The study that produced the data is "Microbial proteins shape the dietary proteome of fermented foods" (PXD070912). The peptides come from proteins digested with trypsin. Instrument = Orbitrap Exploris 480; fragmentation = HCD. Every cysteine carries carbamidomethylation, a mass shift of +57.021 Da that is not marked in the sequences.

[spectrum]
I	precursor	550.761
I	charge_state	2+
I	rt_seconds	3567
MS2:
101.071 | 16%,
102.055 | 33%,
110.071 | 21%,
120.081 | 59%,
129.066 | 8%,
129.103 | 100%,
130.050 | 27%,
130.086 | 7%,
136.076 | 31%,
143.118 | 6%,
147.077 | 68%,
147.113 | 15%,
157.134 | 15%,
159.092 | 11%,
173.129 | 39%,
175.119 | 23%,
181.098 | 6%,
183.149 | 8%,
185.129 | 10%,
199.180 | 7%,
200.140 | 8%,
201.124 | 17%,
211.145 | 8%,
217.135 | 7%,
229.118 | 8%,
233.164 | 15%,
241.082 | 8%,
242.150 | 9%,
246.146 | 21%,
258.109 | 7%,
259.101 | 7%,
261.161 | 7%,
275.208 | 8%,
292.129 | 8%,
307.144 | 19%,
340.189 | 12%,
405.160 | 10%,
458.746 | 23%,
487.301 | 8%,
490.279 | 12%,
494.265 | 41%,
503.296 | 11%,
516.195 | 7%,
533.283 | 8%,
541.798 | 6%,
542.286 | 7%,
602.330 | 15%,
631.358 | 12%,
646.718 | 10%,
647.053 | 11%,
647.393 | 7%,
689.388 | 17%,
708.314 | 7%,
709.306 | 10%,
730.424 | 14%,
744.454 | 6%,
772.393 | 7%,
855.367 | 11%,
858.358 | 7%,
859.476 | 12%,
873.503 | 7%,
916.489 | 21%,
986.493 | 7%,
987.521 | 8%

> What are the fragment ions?
- 147.08: y1 +Q
- 246.15: y2 +V
- 258.11: b2 +QE
- 516.20: b4 +EE
- 855.37: b7 +PLE
- 129.07: y1-H2O
- 130.05: y1-NH3
- 229.12: y2-NH3
- 241.08: b2-NH3
- 708.31: b6-H2O
- 709.31: b6-NH3
- 101.07: a1
- 102.06: imm E

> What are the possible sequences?
QEEEPLEVQ
Confidence: 98%
Alternatives: none found

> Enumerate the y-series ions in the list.
y1 and y2.

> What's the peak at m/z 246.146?
m/z: 246.146 | Ion: y2 | Description: the last 2 residues (VQ), charge 1+

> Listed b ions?
b2, b4 and b7.

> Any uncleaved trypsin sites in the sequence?
No.